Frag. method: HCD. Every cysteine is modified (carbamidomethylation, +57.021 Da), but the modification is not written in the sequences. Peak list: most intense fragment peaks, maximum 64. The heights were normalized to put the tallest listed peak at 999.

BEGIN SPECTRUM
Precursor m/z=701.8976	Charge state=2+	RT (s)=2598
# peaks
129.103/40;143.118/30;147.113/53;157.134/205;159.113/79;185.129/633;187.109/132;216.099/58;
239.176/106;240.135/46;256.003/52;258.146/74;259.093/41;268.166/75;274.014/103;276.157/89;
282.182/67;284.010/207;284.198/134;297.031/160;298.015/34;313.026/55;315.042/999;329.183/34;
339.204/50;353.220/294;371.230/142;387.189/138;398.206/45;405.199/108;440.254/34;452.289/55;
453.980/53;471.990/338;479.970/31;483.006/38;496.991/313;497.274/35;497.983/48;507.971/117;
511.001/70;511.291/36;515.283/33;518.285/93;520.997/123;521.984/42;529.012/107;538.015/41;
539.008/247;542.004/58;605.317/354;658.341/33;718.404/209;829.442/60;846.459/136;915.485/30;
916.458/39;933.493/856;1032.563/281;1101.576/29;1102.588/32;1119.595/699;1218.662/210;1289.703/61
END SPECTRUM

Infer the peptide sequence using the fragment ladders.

In neutral form, the 2+ precursor at m/z 701.8976 has a mass of 1401.781 Da.

The y ladder begins at 19.018 (water plus a proton) and is read from the C-terminus:
y1 147.113: +128.095 = K
y2 276.157: +129.044 = E
y3 405.199: +129.042 = E
y4 518.285: +113.086 = L/I
y5 605.317: +87.032 = S
y6 718.404: +113.087 = L/I
y7 846.459: +128.055 = Q
y8 933.493: +87.034 = S
y9 1032.563: +99.070 = V
y10 1119.595: +87.032 = S
y11 1218.662: +99.067 = V
y12 1289.703: +71.041 = A
From: last y ion; to: whole peptide (MH+); difference: 113.08 = L/I

b ladder as read from the N-terminus, with a proton (1.007) as the base:
b2 185.129: +184.122 = a gap consistent with A + L/I
b3 284.198: +99.069 = V
b4 371.230: +87.032 = S

The match is the peptide LAVSVSQISIEEK. Its calculated mass is 1401.772 Da. Caveat: nothing in these steps tells L from I.

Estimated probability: 99%
Labelled peaks: y1 at 147.11, y2 at 276.16, y3 at 405.20, y4 at 518.29, y5 at 605.32, y6 at 718.40, y7 at 846.46, y8 at 933.49, y9 at 1032.56, y10 at 1119.60, y11 at 1218.66, y12 at 1289.70, b2 at 185.13, b3 at 284.20, b4 at 371.23, y1-H2O at 129.10, y2-H2O at 258.15, y3-H2O at 387.19, y7-NH3 at 829.44, y8-H2O at 915.49, y8-NH3 at 916.46, y10-H2O at 1101.58, b4-H2O at 353.22, b5-H2O at 452.29, a2 at 157.13, internal VS-CO at 159.11, internal VS at 187.11, internal SQ at 216.10, internal EE at 259.09, internal SQI at 329.18, y10-H2O iso1 at 1102.59